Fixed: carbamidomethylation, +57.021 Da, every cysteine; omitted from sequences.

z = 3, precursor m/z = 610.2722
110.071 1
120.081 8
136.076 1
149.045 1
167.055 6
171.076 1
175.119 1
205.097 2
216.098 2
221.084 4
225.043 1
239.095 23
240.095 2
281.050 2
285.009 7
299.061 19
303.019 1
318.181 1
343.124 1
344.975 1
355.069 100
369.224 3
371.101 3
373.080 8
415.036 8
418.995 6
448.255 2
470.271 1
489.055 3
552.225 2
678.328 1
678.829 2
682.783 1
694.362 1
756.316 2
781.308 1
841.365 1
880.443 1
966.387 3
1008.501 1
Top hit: FGIFFNHGQACCAGSR
Chance of being right: 90%
Alternatives: none
Modified residues: only the fixed ones | Precursor mass error: +0.8 ppm | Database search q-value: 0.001 | Protein: Aldehyde dehydrogenase (A0A0F7SJ37) | Location: 293-308 | Organism: Phaffia rhodozyma | Precursor neutral mass: 1827.795 Da | Termini: one end was not made by the enzyme | Residues the ladder does not order: F5-N6, G8-Q9, A10-S15
Peaks accounted for:
175.119  y1+
781.308  y7+
966.387  y9+
552.225  y10++
682.783  y12++
756.316  y13++
841.365  y15++
205.097  b2+
318.181  b3+
110.071  imm. H
120.081  imm. F

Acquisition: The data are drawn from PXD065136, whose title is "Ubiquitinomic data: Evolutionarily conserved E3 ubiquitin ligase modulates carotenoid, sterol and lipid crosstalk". Organism: Phaffia rhodozyma. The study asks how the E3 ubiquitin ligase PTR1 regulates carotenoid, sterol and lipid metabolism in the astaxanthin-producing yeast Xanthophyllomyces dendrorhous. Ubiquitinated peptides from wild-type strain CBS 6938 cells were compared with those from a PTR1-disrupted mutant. Recorded for this sample: strain: CBS 6938; genotype: wild type; material: cells; time: 12 h culture; extract: K-ε-GG ubiquitin remnant peptide enrichment. Protease used: trypsin. Instrument: Q Exactive HF-X, HCD.